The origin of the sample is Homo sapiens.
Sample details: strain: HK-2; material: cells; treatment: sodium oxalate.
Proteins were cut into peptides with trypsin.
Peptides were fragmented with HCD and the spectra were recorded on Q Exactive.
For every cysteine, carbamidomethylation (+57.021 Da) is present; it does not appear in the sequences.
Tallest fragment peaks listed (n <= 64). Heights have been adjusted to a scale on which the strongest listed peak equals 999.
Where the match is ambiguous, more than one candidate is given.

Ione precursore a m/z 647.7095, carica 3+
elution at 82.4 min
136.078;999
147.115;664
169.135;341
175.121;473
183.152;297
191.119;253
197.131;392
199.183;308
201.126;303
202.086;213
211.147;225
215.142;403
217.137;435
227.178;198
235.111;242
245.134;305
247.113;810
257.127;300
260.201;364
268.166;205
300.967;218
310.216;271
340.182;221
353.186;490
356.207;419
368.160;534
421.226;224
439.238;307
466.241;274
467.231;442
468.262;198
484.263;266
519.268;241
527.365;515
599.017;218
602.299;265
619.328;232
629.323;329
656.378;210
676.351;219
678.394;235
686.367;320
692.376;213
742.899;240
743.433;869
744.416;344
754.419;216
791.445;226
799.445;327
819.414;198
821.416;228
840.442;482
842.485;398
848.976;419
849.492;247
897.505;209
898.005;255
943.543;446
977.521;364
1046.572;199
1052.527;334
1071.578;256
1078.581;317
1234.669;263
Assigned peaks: y1 = 147.115; y2 = 260.201; y5 = 527.365; y7 = 743.433; y8 = 842.485; y9 = 943.543; y11 = 1234.669; y12++ = 686.367; y13++ = 742.899; y14++ = 799.445; y15++ = 848.976; y16++ = 897.505; b16++ = 898.005; a2 = 217.137; PAV internal = 268.166; immonium Y = 136.078
Putative peptide: FPVLLHYQTVSEPAVIK
P(correct): 99%
Mods: none
Elemental formula: C93H145N21O24
Error: +15.2 ppm
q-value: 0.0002
Protein match: HBS1-like protein (HBS1L, Q9Y450)
Protein's organism: Homo sapiens
Measured neutral mass: 1940.107 Da
Specificity: one end was not made by the enzyme
Order taken from the database: Y7-Q8, S11-E12, P13-V15